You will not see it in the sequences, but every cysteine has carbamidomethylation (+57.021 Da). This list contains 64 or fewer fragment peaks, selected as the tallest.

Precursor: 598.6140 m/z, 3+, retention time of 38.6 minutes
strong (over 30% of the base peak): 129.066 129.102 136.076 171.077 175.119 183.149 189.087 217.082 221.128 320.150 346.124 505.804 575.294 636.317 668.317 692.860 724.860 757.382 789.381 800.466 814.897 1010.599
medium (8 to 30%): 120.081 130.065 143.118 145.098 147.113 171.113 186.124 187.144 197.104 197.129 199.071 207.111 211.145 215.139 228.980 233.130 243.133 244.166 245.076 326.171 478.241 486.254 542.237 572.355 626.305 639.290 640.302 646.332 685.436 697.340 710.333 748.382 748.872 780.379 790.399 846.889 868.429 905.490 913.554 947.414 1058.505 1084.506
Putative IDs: no confident match
Measured neutral mass: 1792.820 Da

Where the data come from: Experimental condition: organism: Metallosphaera javensis; material: whole cells; treatment: none (host monoculture). The proteins underwent trypsin digestion. Instrument: Orbitrap Exploris 480, HCD.